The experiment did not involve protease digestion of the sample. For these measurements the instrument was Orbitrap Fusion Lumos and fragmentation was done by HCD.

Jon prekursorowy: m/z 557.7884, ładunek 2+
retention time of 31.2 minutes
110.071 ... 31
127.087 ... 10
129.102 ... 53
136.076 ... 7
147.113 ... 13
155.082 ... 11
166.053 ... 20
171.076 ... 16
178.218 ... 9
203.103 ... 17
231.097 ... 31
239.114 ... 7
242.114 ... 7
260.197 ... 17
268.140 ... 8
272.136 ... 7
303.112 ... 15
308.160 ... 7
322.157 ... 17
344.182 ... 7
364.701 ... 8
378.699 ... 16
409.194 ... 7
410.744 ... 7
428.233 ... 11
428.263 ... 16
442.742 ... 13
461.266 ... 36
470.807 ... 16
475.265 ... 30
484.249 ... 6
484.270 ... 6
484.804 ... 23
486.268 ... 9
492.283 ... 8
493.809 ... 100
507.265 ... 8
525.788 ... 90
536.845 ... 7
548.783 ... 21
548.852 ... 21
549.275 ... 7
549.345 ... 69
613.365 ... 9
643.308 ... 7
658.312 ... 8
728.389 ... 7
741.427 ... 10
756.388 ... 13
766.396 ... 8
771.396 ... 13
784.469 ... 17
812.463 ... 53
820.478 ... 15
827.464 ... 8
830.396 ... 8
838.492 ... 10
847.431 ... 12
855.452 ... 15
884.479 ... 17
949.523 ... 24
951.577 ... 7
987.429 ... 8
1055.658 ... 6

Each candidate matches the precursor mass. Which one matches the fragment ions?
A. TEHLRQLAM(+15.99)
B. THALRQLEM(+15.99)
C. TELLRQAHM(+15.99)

The answer is TELLRQAHM(+15.99), option C. A count of matched b and y ions gives 7 for A, 7 for B and 14 for C.

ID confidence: secure, 99%
Peak annotations:
- immonium H, 110.071
- y1, 166.053
- a2, 203.103
- b2, 231.097
- y2-CH4SO, 239.114
- y2, 303.112
- b3, 344.182
- y7-CH4SO^2+, 410.744
- y7^2+, 442.742
- b8^2+, 475.265
- y8^2+, 507.265
- p-CH4SO^2+, 525.788
- p-H2O^2+, 548.783
- p-NH3^2+, 549.275
- b5, 613.365
- y5, 658.312
- b6, 741.427
- y6, 771.396
- a7, 784.469
- b7, 812.463
- y7-CH4SO, 820.478
- y7, 884.479
- b8, 949.523